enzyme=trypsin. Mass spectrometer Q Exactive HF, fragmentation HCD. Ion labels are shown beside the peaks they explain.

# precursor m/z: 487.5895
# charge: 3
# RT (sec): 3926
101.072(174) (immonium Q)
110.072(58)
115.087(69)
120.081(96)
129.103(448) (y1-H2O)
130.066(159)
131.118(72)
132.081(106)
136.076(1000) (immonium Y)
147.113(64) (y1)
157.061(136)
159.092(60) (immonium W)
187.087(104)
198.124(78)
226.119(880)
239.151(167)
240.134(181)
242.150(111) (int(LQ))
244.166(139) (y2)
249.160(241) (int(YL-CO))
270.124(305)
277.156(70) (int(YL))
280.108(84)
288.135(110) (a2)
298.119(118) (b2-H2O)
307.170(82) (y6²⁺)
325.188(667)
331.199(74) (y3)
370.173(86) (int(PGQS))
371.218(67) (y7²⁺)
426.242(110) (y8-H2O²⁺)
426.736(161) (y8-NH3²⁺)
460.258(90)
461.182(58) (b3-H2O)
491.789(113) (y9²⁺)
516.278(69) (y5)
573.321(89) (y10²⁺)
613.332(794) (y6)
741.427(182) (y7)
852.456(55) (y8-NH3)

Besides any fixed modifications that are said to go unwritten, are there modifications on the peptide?
Nope.

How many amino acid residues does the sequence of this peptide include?
Residues: 12.

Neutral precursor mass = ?
1459.747 Da, the result of (m/z minus 1.00728) times 3.

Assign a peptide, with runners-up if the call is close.
* EWYLQKPGQSPK | 0.99